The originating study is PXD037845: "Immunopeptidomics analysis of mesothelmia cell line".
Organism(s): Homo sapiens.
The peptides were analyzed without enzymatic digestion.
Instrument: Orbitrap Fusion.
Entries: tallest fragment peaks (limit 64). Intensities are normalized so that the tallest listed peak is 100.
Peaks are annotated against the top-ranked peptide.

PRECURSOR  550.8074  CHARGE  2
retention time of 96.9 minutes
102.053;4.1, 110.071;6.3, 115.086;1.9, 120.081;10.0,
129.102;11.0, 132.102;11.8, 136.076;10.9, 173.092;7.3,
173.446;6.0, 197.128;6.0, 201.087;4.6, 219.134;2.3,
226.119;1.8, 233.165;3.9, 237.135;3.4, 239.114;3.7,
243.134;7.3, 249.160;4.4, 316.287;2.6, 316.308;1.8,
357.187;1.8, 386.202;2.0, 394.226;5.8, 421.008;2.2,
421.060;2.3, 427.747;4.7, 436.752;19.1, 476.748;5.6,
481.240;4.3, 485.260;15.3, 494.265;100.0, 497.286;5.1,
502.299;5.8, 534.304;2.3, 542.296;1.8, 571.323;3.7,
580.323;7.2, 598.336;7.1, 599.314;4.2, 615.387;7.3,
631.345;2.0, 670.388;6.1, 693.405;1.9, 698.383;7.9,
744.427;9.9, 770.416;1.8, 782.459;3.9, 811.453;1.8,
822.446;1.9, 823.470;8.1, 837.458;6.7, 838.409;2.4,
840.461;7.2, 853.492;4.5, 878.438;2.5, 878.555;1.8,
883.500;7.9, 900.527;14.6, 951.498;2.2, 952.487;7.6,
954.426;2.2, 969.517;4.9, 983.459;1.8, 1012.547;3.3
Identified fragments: 132.10 [y1 +I], 502.30 [y4 +VRD], 615.39 [y5 +I], 744.43 [y6 +E], 900.53 [y7 +R], 201.09 [b2 +AE], 357.19 [b3 +R], 599.31 [b5 +EI], 698.38 [b6 +V], 427.75 [b7 2+ +R], 969.52 [b8 +D], 485.26 [b8 2+], 386.20 [y3-NH3], 883.50 [y7-NH3], 1012.55 [y8-NH3], 837.46 [b7-NH3], 951.50 [b8-H2O], 952.49 [b8-NH3], 476.75 [b8-NH3 2+], 173.09 [a2], 571.32 [a5], 670.39 [a6], 542.30 [parent-NH3 2+]
Suggested sequence: AEREIVRDI
Confidence: confident, 99%
Mods: none | Elemental formula: C46H81N15O16 | Precursor error: +1.5 ppm | Bond coverage: 7 of 8 | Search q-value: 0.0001 | Measured neutral mass: 1099.600 Da | Residues the ladder does not order: A1-E2